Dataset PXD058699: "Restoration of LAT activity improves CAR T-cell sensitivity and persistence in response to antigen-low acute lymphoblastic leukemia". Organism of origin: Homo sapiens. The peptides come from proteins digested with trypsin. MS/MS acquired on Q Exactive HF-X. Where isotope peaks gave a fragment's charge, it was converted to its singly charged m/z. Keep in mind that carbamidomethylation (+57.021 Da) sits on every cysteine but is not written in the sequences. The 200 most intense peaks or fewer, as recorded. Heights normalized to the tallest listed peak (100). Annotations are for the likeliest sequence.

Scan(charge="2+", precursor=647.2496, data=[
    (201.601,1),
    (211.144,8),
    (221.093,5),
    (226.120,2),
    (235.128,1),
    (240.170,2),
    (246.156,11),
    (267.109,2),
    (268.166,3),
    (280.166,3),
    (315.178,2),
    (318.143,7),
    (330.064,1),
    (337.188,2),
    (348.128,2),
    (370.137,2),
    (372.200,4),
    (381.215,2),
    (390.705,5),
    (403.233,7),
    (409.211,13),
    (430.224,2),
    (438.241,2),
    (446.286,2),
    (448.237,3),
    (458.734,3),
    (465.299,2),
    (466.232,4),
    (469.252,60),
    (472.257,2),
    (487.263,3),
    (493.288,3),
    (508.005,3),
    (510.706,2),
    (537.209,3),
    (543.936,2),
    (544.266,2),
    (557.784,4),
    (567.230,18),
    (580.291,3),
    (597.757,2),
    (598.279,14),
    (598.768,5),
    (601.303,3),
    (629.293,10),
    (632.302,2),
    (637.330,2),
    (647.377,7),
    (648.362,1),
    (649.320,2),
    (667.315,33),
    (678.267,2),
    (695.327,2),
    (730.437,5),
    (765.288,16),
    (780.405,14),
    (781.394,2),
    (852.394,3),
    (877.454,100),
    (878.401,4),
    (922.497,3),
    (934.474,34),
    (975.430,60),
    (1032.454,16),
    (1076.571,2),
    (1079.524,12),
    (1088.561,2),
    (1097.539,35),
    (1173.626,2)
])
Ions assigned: 246.16 y2 +AR; 567.23 y5 +PGS(ph); 537.21 y9^2; 221.09 b2 +YG; 318.14 b3 +P; 315.18 y3-98; 372.20 y4-98; 469.25 y5-98; 235.13 y5-98^2; 678.27 y6-18; 765.29 y7-98; 975.43 y9-98; 1032.45 y10-98; 629.29 b6-98; 268.17 internal GPL
Candidates, best first:
#1 YGPLS(ph)EPGS(ph)AR	0.99
PTMs: phosphorylation on S5 and phosphorylation on S9 | Monoisotopic mass: 1292.4839 Da | Error: +0.5 ppm | Intensity explained: 36% | Cleavages seen: 4 of 10 | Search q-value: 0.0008 | Precursor neutral mass: 1292.485 Da | Stretches of unproven order: Y1-G2, L4-E6, P7-S9, A10-R11